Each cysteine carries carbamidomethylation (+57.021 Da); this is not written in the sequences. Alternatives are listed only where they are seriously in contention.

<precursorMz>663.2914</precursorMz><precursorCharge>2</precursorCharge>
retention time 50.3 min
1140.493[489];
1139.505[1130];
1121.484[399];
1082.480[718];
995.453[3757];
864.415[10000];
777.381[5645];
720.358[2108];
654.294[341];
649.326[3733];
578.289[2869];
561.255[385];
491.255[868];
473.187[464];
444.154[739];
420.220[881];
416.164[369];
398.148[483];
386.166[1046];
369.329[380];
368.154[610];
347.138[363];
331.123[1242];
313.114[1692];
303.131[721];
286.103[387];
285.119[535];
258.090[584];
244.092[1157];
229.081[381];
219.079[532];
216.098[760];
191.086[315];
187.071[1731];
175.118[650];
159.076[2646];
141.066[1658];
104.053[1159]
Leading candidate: N[+0.9840]AGSMSGAASASASR
Estimated probability: 0.98
Modifications: deamidation on N1; Precursor error: +0.4 ppm; Backbone bonds with an ion: 11 of 14; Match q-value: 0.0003
What each peak is: y1 175.12, y4 420.22, y5 491.26, y6 578.29, y7 649.33, y8 720.36, y9 777.38, y10 864.42, y11 995.45, y12 1082.48, y13 1139.51, b2 187.07, b3 244.09, b4 331.12, y6-NH3 561.26, y13-H2O 1121.48, b4-H2O 313.11, b5-H2O 444.15, a2 159.08, a3 216.10, a4 303.13, int. SM-CO 191.09, int. SM 219.08, int. AGSM 347.14, imm M 104.05

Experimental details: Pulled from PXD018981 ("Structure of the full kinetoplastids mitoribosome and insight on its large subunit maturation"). Species in the dataset: Leishmania tarentolae and Trypanosoma cruzi cruzi. The proteins underwent trypsin digestion. Measurements were performed with Q Exactive as the instrument.